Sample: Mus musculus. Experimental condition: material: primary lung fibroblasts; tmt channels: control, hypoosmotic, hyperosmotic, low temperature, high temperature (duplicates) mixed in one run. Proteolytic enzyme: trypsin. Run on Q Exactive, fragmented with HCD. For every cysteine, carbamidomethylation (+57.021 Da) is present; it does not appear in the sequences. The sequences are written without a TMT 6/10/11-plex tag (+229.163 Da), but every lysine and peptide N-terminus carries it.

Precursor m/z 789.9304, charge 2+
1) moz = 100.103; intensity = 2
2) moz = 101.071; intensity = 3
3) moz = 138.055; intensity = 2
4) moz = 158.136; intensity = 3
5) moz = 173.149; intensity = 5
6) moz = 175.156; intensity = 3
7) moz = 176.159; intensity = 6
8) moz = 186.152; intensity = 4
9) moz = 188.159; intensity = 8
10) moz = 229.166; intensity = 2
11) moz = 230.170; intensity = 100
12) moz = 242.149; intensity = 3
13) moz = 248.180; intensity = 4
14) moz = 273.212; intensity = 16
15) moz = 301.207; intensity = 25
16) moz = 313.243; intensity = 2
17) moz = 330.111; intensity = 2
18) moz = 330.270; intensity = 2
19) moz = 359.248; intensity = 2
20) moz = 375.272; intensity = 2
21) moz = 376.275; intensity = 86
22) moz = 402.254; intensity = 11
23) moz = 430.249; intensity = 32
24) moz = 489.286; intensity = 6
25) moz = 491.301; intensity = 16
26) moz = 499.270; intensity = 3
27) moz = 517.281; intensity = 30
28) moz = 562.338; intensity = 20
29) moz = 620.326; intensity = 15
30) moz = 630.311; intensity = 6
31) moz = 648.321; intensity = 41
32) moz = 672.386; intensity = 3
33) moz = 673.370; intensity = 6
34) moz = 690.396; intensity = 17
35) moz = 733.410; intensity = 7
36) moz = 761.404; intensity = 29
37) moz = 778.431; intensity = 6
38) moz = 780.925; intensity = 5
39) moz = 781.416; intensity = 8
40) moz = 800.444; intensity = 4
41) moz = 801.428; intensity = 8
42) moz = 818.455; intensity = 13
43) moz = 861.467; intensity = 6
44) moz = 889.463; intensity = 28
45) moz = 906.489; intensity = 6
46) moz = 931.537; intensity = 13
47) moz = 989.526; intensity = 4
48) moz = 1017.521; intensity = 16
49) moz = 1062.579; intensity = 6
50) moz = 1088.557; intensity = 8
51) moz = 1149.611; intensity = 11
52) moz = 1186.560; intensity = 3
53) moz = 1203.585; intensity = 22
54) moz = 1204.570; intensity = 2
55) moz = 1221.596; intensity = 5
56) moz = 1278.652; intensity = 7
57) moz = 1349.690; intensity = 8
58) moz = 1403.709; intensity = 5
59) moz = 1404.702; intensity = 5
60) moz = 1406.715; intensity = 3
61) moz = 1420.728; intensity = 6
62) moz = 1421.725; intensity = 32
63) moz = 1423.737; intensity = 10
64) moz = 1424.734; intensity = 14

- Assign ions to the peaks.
  376.275  y1 +K
491.301  y2 +D
562.338  y3 +A
690.396  y4 +Q
818.455  y5 +Q
931.537  y6 +L
1062.579  y7 +M
1149.611  y8 +S
1278.652  y9 +E
301.207  b1 +A
430.249  b2 +E
517.281  b3 +S
648.321  b4 +M
761.404  b5 +L
889.463  b6 +Q
1017.521  b7 +Q
1088.557  b8 +A
1203.585  b9 +D
359.248  y1-NH3
672.386  y4-H2O
673.370  y4-NH3
800.444  y5-H2O
801.428  y5-NH3
499.270  b3-H2O
630.311  b4-H2O
1186.560  b9-NH3
273.212  a1
402.254  a2
489.286  a3
620.326  a4
733.410  a5
861.467  a6
989.526  a7
780.925  precursor-H2O(2+)
781.416  precursor-NH3(2+)
242.149  internal LQ
101.071  imm(Q)
230.170  cleaved tag

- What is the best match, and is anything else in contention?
  AESMLQQADK (99%)

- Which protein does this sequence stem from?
  Plastin-3 (Pls3, Q99K51), residues 337 to 346.